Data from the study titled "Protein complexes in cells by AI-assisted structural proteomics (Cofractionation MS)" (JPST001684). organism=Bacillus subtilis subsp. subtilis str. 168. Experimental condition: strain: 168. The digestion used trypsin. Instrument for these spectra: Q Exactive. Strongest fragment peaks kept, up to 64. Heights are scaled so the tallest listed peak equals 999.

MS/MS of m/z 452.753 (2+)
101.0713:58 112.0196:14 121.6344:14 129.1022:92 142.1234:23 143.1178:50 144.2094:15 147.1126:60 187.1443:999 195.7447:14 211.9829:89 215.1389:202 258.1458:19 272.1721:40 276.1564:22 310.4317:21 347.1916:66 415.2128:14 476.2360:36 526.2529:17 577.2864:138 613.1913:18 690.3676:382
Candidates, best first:
  TLLTEAEK (prob. 0.99)
Mods: none; Explained intensity: 84%; Backbone bonds with an ion: 6 of 7; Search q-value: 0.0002
Fragment ions: 129.1022 [y1-18]; 147.1126 [y1]; 187.1443 [a2]; 215.1389 [b2]; 258.1458 [y2-18]; 276.1564 [y2]; 347.1916 [y3]; 476.2360 [y4]; 577.2864 [y5]; 690.3676 [y6]